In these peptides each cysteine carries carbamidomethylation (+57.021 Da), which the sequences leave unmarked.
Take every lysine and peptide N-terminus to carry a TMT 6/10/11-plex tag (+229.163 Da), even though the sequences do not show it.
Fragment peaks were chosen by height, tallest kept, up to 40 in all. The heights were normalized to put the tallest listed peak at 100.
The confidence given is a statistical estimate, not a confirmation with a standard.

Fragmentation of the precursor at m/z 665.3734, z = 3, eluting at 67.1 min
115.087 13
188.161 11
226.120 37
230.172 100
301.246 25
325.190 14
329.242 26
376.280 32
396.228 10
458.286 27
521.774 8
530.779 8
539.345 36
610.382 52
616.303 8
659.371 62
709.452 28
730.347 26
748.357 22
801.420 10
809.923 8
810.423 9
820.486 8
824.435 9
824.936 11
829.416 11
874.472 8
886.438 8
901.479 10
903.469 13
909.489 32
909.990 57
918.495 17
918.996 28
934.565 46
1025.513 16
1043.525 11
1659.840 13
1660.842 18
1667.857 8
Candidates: no reliable match

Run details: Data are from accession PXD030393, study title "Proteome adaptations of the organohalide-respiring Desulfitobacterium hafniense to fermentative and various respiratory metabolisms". The sample originates from Desulfitobacterium hafniense DCB-2. Recorded for this sample: strain: DCB-2; material: cells; extract: OFF-Gel peptide fraction; fraction: 11. The protein sample was treated with trypsin for digestion. Fragment spectra were generated by HCD and measured on Orbitrap Fusion Lumos.